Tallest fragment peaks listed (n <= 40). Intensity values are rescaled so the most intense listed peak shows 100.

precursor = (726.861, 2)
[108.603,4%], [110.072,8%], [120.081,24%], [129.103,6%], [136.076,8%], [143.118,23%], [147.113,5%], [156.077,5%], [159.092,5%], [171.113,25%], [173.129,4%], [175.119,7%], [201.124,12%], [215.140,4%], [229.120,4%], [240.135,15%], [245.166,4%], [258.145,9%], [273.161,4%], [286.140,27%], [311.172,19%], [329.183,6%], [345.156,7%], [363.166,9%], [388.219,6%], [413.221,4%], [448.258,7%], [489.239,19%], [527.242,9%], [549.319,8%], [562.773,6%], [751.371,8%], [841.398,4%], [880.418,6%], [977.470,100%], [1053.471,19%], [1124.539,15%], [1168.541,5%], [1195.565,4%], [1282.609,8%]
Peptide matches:
1) GISAFPESDNLFR [0.99]
PTMs: none
Molecular formula: C65H97N17O21
Calculated mass: 1451.7045 Da
Bond coverage: 8 of 12
Species: Gallus gallus
Observed mass: 1451.707 Da
Stretches of unproven order: G1-I2, S8-D9, N10-F12
Peak labels: {"175.12": "y1 +R", "549.32": "y4 +NLF", "751.37": "y6 +SD", "880.42": "y7 +E", "977.47": "y8 +P", "489.24": "y8 2+", "1124.54": "y9 +F", "562.77": "y9 2+", "1282.61": "y11 +SA", "171.11": "b2 +GI", "258.15": "b3 +S", "329.18": "b4 +A", "240.14": "b3-H2O", "311.17": "b4-H2O", "143.12": "a2", "173.13": "IS-CO internal", "201.12": "IS internal", "120.08": "F immonium"}

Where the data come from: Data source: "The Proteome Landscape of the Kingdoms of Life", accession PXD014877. A survey of the proteomes of about 100 taxonomically diverse organisms from all kingdoms of life (bacteria, archaea, protists, fungi, plants, animals), measured with one standardized workflow using a microstructured chromatography column. Eukaryotic digests were split into 8 high-pH reversed-phase fractions, while prokaryotes were measured as single runs. The data are used to compare proteome composition across species and to train peptide property prediction. Conditions of this sample: organism: Gallus gallus; fraction: high-pH fraction 7. Digestion was done with trypsin. Acquisition: HCD on Q Exactive.